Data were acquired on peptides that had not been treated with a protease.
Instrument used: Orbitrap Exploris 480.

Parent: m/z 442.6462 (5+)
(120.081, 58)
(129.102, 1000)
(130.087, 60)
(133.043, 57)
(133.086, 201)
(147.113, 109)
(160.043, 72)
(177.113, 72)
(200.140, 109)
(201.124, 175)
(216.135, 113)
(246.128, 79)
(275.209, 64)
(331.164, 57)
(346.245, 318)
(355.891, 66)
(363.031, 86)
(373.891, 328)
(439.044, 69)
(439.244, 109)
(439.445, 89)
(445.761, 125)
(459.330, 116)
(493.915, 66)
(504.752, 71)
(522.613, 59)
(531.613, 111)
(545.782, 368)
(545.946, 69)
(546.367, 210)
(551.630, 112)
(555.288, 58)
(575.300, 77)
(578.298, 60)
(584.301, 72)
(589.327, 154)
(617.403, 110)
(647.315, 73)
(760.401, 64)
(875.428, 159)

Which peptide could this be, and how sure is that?
SKDLLFRDDTKC(+57.02)LASIAKK - 99%

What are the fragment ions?
- 120.081: imm(F)
- 129.102: y1-H2O
- 130.087: y1-NH3
- 133.043: imm(C(cam))
- 147.113: y1
- 200.140: internal-AK
- 201.124: internal-SI
- 216.135: b2
- 275.209: y2
- 331.164: b3
- 346.245: y3
- 373.891: y10(3+)
- 439.044: prec-H2O(5+)
- 439.244: prec-NH3(5+)
- 439.445: prec-NH3(5+) M+1
- 445.761: y8(2+)
- 459.330: y4
- 493.915: b12(3+)
- 531.613: b13(3+)
- 545.782: b9(2+)
- 546.367: y5
- 551.630: y14(3+)
- 555.288: b14(3+)
- 584.301: b15(3+)
- 589.327: y15(3+)
- 617.403: y6

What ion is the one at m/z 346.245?
That peak, m/z 346.245, is y3: the last 3 residues (AKK), charge 1+.